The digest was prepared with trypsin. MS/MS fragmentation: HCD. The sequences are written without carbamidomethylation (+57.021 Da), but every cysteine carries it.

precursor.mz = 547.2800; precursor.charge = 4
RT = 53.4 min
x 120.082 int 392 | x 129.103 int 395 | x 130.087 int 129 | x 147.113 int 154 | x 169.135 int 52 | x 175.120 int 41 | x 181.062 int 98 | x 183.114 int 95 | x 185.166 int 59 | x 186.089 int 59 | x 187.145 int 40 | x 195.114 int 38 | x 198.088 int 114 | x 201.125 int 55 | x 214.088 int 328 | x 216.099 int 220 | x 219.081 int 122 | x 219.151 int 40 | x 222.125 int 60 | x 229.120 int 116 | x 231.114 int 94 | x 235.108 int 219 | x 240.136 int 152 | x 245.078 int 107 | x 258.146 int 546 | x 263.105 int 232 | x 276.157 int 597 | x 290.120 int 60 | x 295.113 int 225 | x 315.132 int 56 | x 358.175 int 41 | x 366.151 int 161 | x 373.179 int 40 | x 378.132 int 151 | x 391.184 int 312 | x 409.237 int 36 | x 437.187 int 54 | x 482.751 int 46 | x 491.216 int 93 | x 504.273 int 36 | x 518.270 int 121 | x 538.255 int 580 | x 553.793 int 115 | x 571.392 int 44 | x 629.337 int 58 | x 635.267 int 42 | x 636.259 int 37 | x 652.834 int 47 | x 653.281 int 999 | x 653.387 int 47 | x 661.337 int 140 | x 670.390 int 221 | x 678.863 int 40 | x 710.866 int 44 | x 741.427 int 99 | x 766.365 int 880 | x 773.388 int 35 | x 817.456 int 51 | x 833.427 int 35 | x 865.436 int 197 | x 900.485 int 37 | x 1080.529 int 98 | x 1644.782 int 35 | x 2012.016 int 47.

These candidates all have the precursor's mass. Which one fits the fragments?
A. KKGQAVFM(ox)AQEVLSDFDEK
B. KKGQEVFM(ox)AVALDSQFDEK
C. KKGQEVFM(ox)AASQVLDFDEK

C. Tally of matched b and y ions: 6 for A, 10 for B and 17 for C.

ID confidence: almost certain
Assignments:
147.113	y1
276.157	y2
391.184	y3
538.255	y4
653.281	y5
766.365	y6
865.436	y7
1080.529	y9
129.103	b2^2+
670.390	b6
817.456	b7
409.237	b7^2+
482.751	b8^2+
518.270	b9^2+
553.793	b10^2+
661.337	b12^2+
710.866	b13^2+
130.087	y1-17
258.146	y2-18
373.179	y3-18
635.267	y5-18
636.259	y5-17
186.089	GQ internal
198.088	SQ-18 internal
201.125	EV-28 internal
216.099	SQ internal
219.081	M(ox)A internal
229.120	EV internal
235.108	DF-28 internal
245.078	DE internal
263.105	DF internal
290.120	M(ox)AA internal
295.113	FM(ox) internal
315.132	GQE internal
358.175	AASQ internal
366.151	FM(ox)A internal
378.132	DFD internal
437.187	FM(ox)AA internal
491.216	LDFD internal
120.082	F immonium